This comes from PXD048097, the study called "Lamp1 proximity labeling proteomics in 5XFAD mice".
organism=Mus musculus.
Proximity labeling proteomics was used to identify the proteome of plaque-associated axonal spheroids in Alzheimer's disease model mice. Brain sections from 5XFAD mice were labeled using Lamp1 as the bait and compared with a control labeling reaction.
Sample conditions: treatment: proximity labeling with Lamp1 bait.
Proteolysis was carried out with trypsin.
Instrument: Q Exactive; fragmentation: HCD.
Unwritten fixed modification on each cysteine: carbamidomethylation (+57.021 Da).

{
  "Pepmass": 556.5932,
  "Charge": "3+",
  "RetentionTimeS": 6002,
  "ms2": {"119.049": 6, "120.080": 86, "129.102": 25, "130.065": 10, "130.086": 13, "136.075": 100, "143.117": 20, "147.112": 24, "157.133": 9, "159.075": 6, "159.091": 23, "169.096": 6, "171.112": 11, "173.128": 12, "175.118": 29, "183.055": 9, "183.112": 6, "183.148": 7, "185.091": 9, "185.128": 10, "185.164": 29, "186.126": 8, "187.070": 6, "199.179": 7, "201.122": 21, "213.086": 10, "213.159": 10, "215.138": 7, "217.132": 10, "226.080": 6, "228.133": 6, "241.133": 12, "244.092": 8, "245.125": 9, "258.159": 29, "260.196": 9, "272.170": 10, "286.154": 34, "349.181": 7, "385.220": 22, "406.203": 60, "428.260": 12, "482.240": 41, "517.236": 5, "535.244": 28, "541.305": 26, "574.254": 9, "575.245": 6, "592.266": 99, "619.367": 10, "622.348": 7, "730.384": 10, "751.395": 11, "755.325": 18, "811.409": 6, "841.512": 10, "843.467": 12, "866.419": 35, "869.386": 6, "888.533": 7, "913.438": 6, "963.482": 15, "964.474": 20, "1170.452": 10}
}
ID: WVVIGDENYGEGSSR 99%
PTMs: none | Theoretical neutral mass: 1666.7587 Da | Precursor error: -0.6 ppm | Matched intensity: 51% | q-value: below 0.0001 | Precursor neutral mass: 1666.758 Da | Stretches of unproven order: W1-V2, G5-N8
Assignments: 136.08 = imm. Y | 143.12 = internal-IG-CO | 159.08 = internal-GE-CO | 159.09 = imm. W | 171.11 = internal-IG | 175.12 = y1+ | 185.16 = internal-VI-CO | 187.07 = internal-GE | 213.16 = internal-VI | 226.08 = internal-EN-H2O | 244.09 = internal-EN | 245.13 = y2-NH3+ | 258.16 = a2+ | 286.15 = b2+ | 349.18 = y3+ | 385.22 = b3+ | 406.20 = y4+ | 517.24 = y5-H2O+ | 535.24 = y5+ | 574.25 = y6-H2O+ | 575.25 = y6-NH3+ | 592.27 = y6+ | 755.33 = y7+ | 913.44 = b8+ | 1170.45 = y11+